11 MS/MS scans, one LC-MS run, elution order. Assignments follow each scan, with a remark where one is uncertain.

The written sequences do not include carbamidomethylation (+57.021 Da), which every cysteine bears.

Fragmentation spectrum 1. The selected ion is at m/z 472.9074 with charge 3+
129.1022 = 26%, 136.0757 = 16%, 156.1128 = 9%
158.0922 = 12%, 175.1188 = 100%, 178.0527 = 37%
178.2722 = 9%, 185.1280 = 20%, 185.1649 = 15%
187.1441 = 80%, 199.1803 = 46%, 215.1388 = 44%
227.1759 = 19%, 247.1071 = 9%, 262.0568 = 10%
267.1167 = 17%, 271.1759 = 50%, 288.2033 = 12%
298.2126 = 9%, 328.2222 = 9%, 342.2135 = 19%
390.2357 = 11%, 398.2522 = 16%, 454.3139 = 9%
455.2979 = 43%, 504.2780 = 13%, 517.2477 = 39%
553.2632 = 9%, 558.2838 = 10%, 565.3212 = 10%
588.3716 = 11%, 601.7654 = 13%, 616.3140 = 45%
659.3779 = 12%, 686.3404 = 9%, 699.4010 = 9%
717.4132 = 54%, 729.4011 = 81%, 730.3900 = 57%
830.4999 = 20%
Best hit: RLQCQPESELR picked at isotope +1, almost certain, 99%
Bond coverage: 6 of 10
Protein: 2-oxo-4-hydroxy-4-carboxy-5-ureidoimidazoline decarboxylase (Urad, Q283N4)
Peak annotations:
129.1022 = 26% ?, 136.0757 = 16% ?, 156.1128 = 9% ?
158.0922 = 12% y1-NH3, 175.1188 = 100% y1, 178.0527 = 37% ?
178.2722 = 9% ?, 185.1280 = 20% ?, 185.1649 = 15% ?
187.1441 = 80% ?, 199.1803 = 46% ?, 215.1388 = 44% ?
227.1759 = 19% ?, 247.1071 = 9% ?, 262.0568 = 10% ?
267.1167 = 17% ?, 271.1759 = 50% y2-NH3, 288.2033 = 12% y2
298.2126 = 9% ?, 328.2222 = 9% ?, 342.2135 = 19% ?
390.2357 = 11% ?, 398.2522 = 16% b3, 454.3139 = 9% ?
455.2979 = 43% ?, 504.2780 = 13% y4, 517.2477 = 39% ?
553.2632 = 9% ?, 558.2838 = 10% b4, 565.3212 = 10% ?
588.3716 = 11% ?, 601.7654 = 13% ?, 616.3140 = 45% ?
659.3779 = 12% ?, 686.3404 = 9% b5, 699.4010 = 9% ?
717.4132 = 54% ?, 729.4011 = 81% ?, 730.3900 = 57% ?
830.4999 = 20% ?

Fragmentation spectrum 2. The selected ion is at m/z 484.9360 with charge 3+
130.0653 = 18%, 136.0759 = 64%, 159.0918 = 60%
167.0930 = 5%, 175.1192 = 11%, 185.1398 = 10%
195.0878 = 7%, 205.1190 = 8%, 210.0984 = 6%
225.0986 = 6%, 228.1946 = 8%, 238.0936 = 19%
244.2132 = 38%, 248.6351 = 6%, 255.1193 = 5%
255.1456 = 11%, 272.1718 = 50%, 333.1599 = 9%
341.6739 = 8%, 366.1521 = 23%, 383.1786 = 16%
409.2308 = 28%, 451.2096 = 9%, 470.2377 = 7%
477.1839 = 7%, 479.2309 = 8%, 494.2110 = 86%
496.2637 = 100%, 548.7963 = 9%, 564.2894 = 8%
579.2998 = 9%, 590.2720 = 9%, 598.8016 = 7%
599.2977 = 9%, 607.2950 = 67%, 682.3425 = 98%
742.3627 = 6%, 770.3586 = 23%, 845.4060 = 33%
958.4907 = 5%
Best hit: ELIGEAAGKLHTGR picked at isotope +1, less likely, 30%
Peak annotations:
130.0653 = 18% ?, 136.0759 = 64% ?, 159.0918 = 60% ?
167.0930 = 5% ?, 175.1192 = 11% y1, 185.1398 = 10% ?
195.0878 = 7% ?, 205.1190 = 8% ?, 210.0984 = 6% ?
225.0986 = 6% ?, 228.1946 = 8% ?, 238.0936 = 19% ?
244.2132 = 38% ?, 248.6351 = 6% ?, 255.1193 = 5% ?
255.1456 = 11% ?, 272.1718 = 50% ?, 333.1599 = 9% ?
341.6739 = 8% ?, 366.1521 = 23% ?, 383.1786 = 16% ?
409.2308 = 28% ?, 451.2096 = 9% ?, 470.2377 = 7% y4
477.1839 = 7% ?, 479.2309 = 8% ?, 494.2110 = 86% ?
496.2637 = 100% ?, 548.7963 = 9% y11^2, 564.2894 = 8% ?
579.2998 = 9% ?, 590.2720 = 9% ?, 598.8016 = 7% ?
599.2977 = 9% ?, 607.2950 = 67% ?, 682.3425 = 98% ?
742.3627 = 6% ?, 770.3586 = 23% ?, 845.4060 = 33% ?
958.4907 = 5% ?

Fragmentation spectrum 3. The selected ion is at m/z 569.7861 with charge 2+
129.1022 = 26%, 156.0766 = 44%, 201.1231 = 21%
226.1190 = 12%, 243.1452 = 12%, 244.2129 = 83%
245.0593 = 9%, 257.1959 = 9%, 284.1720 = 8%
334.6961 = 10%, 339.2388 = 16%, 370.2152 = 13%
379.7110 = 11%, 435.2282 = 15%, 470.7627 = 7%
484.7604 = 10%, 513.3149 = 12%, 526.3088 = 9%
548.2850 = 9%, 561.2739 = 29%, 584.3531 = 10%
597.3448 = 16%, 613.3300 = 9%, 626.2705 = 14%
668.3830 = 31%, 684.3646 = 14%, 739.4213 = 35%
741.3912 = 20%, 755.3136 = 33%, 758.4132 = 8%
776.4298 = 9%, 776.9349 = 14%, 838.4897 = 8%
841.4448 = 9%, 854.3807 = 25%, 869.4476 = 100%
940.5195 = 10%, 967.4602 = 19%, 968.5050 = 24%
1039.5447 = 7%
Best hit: K[Carbamyl]LVEYCQR, more likely than not, 65% / [Carbamyl]-KLVEYCQR, less likely, 10%
Same sequence; the site is what is uncertain.
Peak annotations (best match):
129.1022 = 26% ?, 156.0766 = 44% ?, 201.1231 = 21% ?
226.1190 = 12% ?, 243.1452 = 12% ?, 244.2129 = 83% ?
245.0593 = 9% ?, 257.1959 = 9% a2, 284.1720 = 8% ?
334.6961 = 10% ?, 339.2388 = 16% ?, 370.2152 = 13% ?
379.7110 = 11% ?, 435.2282 = 15% ?, 470.7627 = 7% ?
484.7604 = 10% ?, 513.3149 = 12% ?, 526.3088 = 9% ?
548.2850 = 9% ?, 561.2739 = 29% prec-NH3^2, 584.3531 = 10% ?
597.3448 = 16% ?, 613.3300 = 9% ?, 626.2705 = 14% y4
668.3830 = 31% ?, 684.3646 = 14% ?, 739.4213 = 35% ?
741.3912 = 20% ?, 755.3136 = 33% y5, 758.4132 = 8% ?
776.4298 = 9% ?, 776.9349 = 14% ?, 838.4897 = 8% ?
841.4448 = 9% ?, 854.3807 = 25% y6, 869.4476 = 100% ?
940.5195 = 10% ?, 967.4602 = 19% y7, 968.5050 = 24% ?
1039.5447 = 7% ?

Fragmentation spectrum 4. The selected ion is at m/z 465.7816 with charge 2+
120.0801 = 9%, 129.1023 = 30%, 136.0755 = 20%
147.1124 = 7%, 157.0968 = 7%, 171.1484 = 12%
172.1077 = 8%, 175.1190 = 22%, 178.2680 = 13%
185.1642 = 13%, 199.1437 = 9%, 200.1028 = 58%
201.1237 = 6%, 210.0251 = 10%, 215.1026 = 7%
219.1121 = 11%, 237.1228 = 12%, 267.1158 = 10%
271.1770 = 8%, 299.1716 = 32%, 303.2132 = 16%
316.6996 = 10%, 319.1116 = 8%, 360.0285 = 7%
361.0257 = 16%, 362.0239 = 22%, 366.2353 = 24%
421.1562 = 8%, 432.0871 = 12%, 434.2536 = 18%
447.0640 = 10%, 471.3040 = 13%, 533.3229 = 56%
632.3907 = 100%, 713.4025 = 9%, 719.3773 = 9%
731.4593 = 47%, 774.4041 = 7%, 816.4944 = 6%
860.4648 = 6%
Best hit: [Carbamyl]-GVVVVMKR, highly likely, 85%
Error: +0.6 ppm
Bond coverage: 6 of 7
Protein: Large ribosomal subunit protein eL28 (Rpl28, P41105)
Peak annotations:
120.0801 = 9% ?, 129.1023 = 30% ?, 136.0755 = 20% ?
147.1124 = 7% ?, 157.0968 = 7% ?, 171.1484 = 12% int. VV-CO
172.1077 = 8% a2, 175.1190 = 22% y1, 178.2680 = 13% ?
185.1642 = 13% ?, 199.1437 = 9% int. VV, 200.1028 = 58% b2
201.1237 = 6% ?, 210.0251 = 10% ?, 215.1026 = 7% ?
219.1121 = 11% ?, 237.1228 = 12% ?, 267.1158 = 10% ?
271.1770 = 8% a3, 299.1716 = 32% b3, 303.2132 = 16% y2
316.6996 = 10% y5^2, 319.1116 = 8% ?, 360.0285 = 7% ?
361.0257 = 16% ?, 362.0239 = 22% ?, 366.2353 = 24% y6^2
421.1562 = 8% ?, 432.0871 = 12% ?, 434.2536 = 18% y3
447.0640 = 10% ?, 471.3040 = 13% ?, 533.3229 = 56% y4
632.3907 = 100% y5, 713.4025 = 9% ?, 719.3773 = 9% ?
731.4593 = 47% y6, 774.4041 = 7% ?, 816.4944 = 6% ?
860.4648 = 6% ?

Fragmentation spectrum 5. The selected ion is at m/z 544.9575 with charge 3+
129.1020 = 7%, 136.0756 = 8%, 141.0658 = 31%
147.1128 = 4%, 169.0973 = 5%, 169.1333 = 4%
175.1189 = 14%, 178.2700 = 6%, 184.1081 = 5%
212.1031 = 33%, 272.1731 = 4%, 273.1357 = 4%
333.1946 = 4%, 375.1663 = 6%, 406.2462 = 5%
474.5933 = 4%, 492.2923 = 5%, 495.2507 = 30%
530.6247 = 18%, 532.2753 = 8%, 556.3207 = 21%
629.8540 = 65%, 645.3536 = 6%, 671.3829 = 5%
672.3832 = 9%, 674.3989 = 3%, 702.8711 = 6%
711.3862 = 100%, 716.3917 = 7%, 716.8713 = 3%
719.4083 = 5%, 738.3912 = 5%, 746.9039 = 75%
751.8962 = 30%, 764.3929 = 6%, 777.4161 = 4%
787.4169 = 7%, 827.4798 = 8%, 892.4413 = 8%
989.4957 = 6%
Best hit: [Carbamyl]-PAYFQRPENALKR, more likely than not, 75%
Peak annotations:
129.1020 = 7% ?, 136.0756 = 8% imm Y, 141.0658 = 31% b1
147.1128 = 4% ?, 169.0973 = 5% ?, 169.1333 = 4% ?
175.1189 = 14% y1, 178.2700 = 6% ?, 184.1081 = 5% a2
212.1031 = 33% b2, 272.1731 = 4% ?, 273.1357 = 4% ?
333.1946 = 4% ?, 375.1663 = 6% b3, 406.2462 = 5% ?
474.5933 = 4% y11^3, 492.2923 = 5% y8^2, 495.2507 = 30% ?
530.6247 = 18% ?, 532.2753 = 8% ?, 556.3207 = 21% y9^2
629.8540 = 65% y10^2, 645.3536 = 6% ?, 671.3829 = 5% ?
672.3832 = 9% ?, 674.3989 = 3% ?, 702.8711 = 6% y11-NH3^2
711.3862 = 100% y11^2, 716.3917 = 7% ?, 716.8713 = 3% ?
719.4083 = 5% ?, 738.3912 = 5% y12-NH3^2, 746.9039 = 75% y12^2
751.8962 = 30% ?, 764.3929 = 6% ?, 777.4161 = 4% ?
787.4169 = 7% ?, 827.4798 = 8% y7, 892.4413 = 8% ?
989.4957 = 6% ?

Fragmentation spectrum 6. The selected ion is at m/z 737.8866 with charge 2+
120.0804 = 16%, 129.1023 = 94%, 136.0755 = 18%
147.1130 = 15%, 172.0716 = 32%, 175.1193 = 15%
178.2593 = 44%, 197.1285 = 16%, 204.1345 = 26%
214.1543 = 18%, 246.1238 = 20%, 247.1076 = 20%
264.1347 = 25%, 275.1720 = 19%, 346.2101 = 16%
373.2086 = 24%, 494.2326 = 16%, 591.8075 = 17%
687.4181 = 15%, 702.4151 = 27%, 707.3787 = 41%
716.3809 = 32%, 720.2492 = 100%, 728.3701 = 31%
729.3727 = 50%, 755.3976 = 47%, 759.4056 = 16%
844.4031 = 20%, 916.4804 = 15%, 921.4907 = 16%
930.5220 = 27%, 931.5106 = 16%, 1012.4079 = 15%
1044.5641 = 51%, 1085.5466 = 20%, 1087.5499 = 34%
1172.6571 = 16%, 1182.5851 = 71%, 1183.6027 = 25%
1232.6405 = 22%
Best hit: [Carbamyl]-QMKNEVAALTAAGK, highly likely, 85%
Error: -1.6 ppm
Bond coverage: 10 of 13
Protein: ATP synthase F(1) complex subunit gamma, mitochondrial (Atp5f1c, Q91VR2)
Peak annotations:
120.0804 = 16% ?, 129.1023 = 94% y1-H2O, 136.0755 = 18% ?
147.1130 = 15% y1, 172.0716 = 32% b1, 175.1193 = 15% ?
178.2593 = 44% ?, 197.1285 = 16% ?, 204.1345 = 26% y2
214.1543 = 18% ?, 246.1238 = 20% ?, 247.1076 = 20% ?
264.1347 = 25% ?, 275.1720 = 19% y3, 346.2101 = 16% y4
373.2086 = 24% ?, 494.2326 = 16% ?, 591.8075 = 17% b11-H2O^2
687.4181 = 15% ?, 702.4151 = 27% y8, 707.3787 = 41% ?
716.3809 = 32% ?, 720.2492 = 100% ?, 728.3701 = 31% ?
729.3727 = 50% prec-NH3^2, 755.3976 = 47% ?, 759.4056 = 16% ?
844.4031 = 20% b7, 916.4804 = 15% ?, 921.4907 = 16% ?
930.5220 = 27% y10, 931.5106 = 16% ?, 1012.4079 = 15% ?
1044.5641 = 51% y11, 1085.5466 = 20% ?, 1087.5499 = 34% ?
1172.6571 = 16% y12, 1182.5851 = 71% b11-H2O, 1183.6027 = 25% ?
1232.6405 = 22% ?

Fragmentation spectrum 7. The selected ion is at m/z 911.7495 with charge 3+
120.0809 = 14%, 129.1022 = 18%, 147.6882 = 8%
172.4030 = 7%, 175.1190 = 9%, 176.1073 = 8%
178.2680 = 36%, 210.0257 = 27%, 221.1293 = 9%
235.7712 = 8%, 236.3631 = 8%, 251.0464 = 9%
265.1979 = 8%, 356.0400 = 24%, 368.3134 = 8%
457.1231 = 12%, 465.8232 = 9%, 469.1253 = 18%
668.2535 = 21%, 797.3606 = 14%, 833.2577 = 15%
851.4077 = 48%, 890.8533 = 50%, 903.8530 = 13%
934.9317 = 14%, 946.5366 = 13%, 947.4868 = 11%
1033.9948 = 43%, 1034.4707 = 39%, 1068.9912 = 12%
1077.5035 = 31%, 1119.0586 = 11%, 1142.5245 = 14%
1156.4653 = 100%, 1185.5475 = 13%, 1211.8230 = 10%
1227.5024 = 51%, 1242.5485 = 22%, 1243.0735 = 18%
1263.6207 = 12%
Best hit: FTNSESPTSYSHMDSDKLSGLWSR picked at isotope +1, highly likely, 90%
Bond coverage: 8 of 23
Protein: Torsin-1A-interacting protein 2 (Tor1aip2, Q8BYU6)
Peak annotations:
120.0809 = 14% imm F, 129.1022 = 18% ?, 147.6882 = 8% ?
172.4030 = 7% ?, 175.1190 = 9% y1, 176.1073 = 8% ?
178.2680 = 36% ?, 210.0257 = 27% ?, 221.1293 = 9% a2
235.7712 = 8% ?, 236.3631 = 8% ?, 251.0464 = 9% ?
265.1979 = 8% ?, 356.0400 = 24% ?, 368.3134 = 8% ?
457.1231 = 12% ?, 465.8232 = 9% ?, 469.1253 = 18% ?
668.2535 = 21% ?, 797.3606 = 14% ?, 833.2577 = 15% ?
851.4077 = 48% ?, 890.8533 = 50% ?, 903.8530 = 13% ?
934.9317 = 14% y16^2, 946.5366 = 13% y8, 947.4868 = 11% ?
1033.9948 = 43% y18^2, 1034.4707 = 39% ?, 1068.9912 = 12% y19-NH3^2
1077.5035 = 31% y19^2, 1119.0586 = 11% ?, 1142.5245 = 14% ?
1156.4653 = 100% ?, 1185.5475 = 13% y21^2, 1211.8230 = 10% ?
1227.5024 = 51% ?, 1242.5485 = 22% y22^2, 1243.0735 = 18% ?
1263.6207 = 12% y11

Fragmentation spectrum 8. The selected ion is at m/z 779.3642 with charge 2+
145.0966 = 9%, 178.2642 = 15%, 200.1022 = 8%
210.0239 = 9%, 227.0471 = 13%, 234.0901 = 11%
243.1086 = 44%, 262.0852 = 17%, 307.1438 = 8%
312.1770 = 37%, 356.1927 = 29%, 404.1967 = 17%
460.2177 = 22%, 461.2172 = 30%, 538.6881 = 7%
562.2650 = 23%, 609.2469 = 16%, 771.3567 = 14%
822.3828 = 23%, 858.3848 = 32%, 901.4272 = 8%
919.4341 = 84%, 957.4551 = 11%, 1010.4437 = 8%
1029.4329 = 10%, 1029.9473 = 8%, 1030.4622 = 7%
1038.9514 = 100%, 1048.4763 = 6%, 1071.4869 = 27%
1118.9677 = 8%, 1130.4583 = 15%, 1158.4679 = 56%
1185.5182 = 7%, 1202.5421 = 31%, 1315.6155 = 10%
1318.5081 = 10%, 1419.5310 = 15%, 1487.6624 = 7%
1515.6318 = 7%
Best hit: [Carbamyl]-AQIMNVSWSADHR, more likely than not, 80%
Peak annotations:
145.0966 = 9% ?, 178.2642 = 15% ?, 200.1022 = 8% ?
210.0239 = 9% ?, 227.0471 = 13% ?, 234.0901 = 11% ?
243.1086 = 44% b2, 262.0852 = 17% ?, 307.1438 = 8% ?
312.1770 = 37% y2, 356.1927 = 29% b3, 404.1967 = 17% ?
460.2177 = 22% int. VSWS, 461.2172 = 30% ?, 538.6881 = 7% ?
562.2650 = 23% ?, 609.2469 = 16% ?, 771.3567 = 14% y6
822.3828 = 23% ?, 858.3848 = 32% y7, 901.4272 = 8% ?
919.4341 = 84% ?, 957.4551 = 11% y8, 1010.4437 = 8% ?
1029.4329 = 10% ?, 1029.9473 = 8% ?, 1030.4622 = 7% ?
1038.9514 = 100% ?, 1048.4763 = 6% ?, 1071.4869 = 27% y9
1118.9677 = 8% ?, 1130.4583 = 15% ?, 1158.4679 = 56% ?
1185.5182 = 7% y10-NH3, 1202.5421 = 31% y10, 1315.6155 = 10% y11
1318.5081 = 10% ?, 1419.5310 = 15% ?, 1487.6624 = 7% ?
1515.6318 = 7% ?

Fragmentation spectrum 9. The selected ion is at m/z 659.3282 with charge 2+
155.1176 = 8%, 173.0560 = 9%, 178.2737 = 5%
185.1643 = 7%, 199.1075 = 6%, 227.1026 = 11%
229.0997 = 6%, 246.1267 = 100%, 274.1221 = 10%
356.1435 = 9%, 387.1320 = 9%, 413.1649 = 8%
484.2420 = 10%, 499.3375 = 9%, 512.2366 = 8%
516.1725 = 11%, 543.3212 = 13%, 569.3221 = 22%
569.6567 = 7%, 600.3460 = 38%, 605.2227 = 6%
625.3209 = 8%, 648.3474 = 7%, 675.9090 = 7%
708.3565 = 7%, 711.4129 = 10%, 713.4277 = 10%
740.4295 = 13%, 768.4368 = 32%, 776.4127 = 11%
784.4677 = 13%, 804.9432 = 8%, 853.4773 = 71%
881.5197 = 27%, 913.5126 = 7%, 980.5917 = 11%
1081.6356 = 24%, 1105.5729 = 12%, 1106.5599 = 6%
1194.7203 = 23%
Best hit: [Carbamyl]-EMTEALGPGTIR, highly likely, 90%
Error: +1.8 ppm
Bond coverage: 6 of 11
Protein: Major vault protein (Mvp, Q9EQK5)
Peak annotations:
155.1176 = 8% ?, 173.0560 = 9% b1, 178.2737 = 5% ?
185.1643 = 7% ?, 199.1075 = 6% ?, 227.1026 = 11% ?
229.0997 = 6% ?, 246.1267 = 100% ?, 274.1221 = 10% ?
356.1435 = 9% ?, 387.1320 = 9% b3-H2O, 413.1649 = 8% ?
484.2420 = 10% ?, 499.3375 = 9% ?, 512.2366 = 8% ?
516.1725 = 11% b4-H2O, 543.3212 = 13% y5, 569.3221 = 22% ?
569.6567 = 7% ?, 600.3460 = 38% y6, 605.2227 = 6% b5
625.3209 = 8% ?, 648.3474 = 7% ?, 675.9090 = 7% ?
708.3565 = 7% ?, 711.4129 = 10% ?, 713.4277 = 10% y7
740.4295 = 13% ?, 768.4368 = 32% ?, 776.4127 = 11% ?
784.4677 = 13% y8, 804.9432 = 8% ?, 853.4773 = 71% ?
881.5197 = 27% ?, 913.5126 = 7% y9, 980.5917 = 11% ?
1081.6356 = 24% ?, 1105.5729 = 12% ?, 1106.5599 = 6% ?
1194.7203 = 23% ?

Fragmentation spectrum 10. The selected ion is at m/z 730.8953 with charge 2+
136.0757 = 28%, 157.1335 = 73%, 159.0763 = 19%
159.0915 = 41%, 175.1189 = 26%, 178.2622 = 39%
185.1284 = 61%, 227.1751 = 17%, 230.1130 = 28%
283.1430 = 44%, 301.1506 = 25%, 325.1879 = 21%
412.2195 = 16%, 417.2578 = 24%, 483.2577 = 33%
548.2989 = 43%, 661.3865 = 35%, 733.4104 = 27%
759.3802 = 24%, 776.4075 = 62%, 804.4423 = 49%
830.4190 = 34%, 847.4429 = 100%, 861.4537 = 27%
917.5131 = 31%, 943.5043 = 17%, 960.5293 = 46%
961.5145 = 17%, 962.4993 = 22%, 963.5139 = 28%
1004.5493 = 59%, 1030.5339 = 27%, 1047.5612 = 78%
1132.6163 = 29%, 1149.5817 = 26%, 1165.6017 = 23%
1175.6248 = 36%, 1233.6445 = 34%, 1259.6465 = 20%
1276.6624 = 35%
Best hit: AITGASLADIMAK[Carbamyl]R, highly likely, 90%
Error: -3.9 ppm
Bond coverage: 10 of 13
Protein: Large ribosomal subunit protein eL24 (Rpl24, Q8BP67)
Peak annotations:
136.0757 = 28% ?, 157.1335 = 73% a2, 159.0763 = 19% int. TG
159.0915 = 41% ?, 175.1189 = 26% y1, 178.2622 = 39% ?
185.1284 = 61% b2, 227.1751 = 17% ?, 230.1130 = 28% int. TGA
283.1430 = 44% ?, 301.1506 = 25% ?, 325.1879 = 21% b4-H2O
412.2195 = 16% ?, 417.2578 = 24% y3, 483.2577 = 33% b6-H2O
548.2989 = 43% y4, 661.3865 = 35% y5, 733.4104 = 27% ?
759.3802 = 24% y6-NH3, 776.4075 = 62% y6, 804.4423 = 49% ?
830.4190 = 34% y7-NH3, 847.4429 = 100% y7, 861.4537 = 27% ?
917.5131 = 31% ?, 943.5043 = 17% y8-NH3, 960.5293 = 46% y8
961.5145 = 17% ?, 962.4993 = 22% ?, 963.5139 = 28% ?
1004.5493 = 59% ?, 1030.5339 = 27% y9-NH3, 1047.5612 = 78% y9
1132.6163 = 29% ?, 1149.5817 = 26% ?, 1165.6017 = 23% ?
1175.6248 = 36% y11, 1233.6445 = 34% ?, 1259.6465 = 20% y12-NH3
1276.6624 = 35% y12

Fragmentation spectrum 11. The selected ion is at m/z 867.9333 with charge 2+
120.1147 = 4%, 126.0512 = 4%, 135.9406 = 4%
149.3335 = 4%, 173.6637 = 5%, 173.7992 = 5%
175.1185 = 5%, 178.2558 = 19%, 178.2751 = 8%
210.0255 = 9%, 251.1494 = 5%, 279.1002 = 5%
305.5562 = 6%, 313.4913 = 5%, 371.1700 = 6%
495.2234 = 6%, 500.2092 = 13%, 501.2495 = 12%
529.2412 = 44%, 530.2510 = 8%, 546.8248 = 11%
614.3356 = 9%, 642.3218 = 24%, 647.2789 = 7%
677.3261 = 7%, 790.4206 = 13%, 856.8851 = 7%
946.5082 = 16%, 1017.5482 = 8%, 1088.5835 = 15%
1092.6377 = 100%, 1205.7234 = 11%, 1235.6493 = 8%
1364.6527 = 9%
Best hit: [Carbamyl]-AQQEFAAGVFSNPAVR, about even, 40%
Peak annotations:
120.1147 = 4% ?, 126.0512 = 4% ?, 135.9406 = 4% ?
149.3335 = 4% ?, 173.6637 = 5% ?, 173.7992 = 5% ?
175.1185 = 5% y1, 178.2558 = 19% ?, 178.2751 = 8% ?
210.0255 = 9% ?, 251.1494 = 5% ?, 279.1002 = 5% ?
305.5562 = 6% ?, 313.4913 = 5% ?, 371.1700 = 6% b3
495.2234 = 6% ?, 500.2092 = 13% b4, 501.2495 = 12% ?
529.2412 = 44% ?, 530.2510 = 8% ?, 546.8248 = 11% ?
614.3356 = 9% ?, 642.3218 = 24% ?, 647.2789 = 7% b5
677.3261 = 7% ?, 790.4206 = 13% y7, 856.8851 = 7% ?
946.5082 = 16% y9, 1017.5482 = 8% y10, 1088.5835 = 15% y11
1092.6377 = 100% ?, 1205.7234 = 11% ?, 1235.6493 = 8% y12
1364.6527 = 9% ?

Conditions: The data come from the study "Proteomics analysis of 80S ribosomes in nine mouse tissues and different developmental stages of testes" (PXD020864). The sample originates from Mus musculus. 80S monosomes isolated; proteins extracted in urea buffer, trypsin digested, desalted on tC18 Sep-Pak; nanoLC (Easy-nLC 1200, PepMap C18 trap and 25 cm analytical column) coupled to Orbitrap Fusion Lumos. Sample conditions: material: liver; time: adult; extract: 80S ribosome (monosome) proteins. Enzyme: trypsin. Precursors were fragmented using HCD; instrument: Orbitrap Fusion Lumos.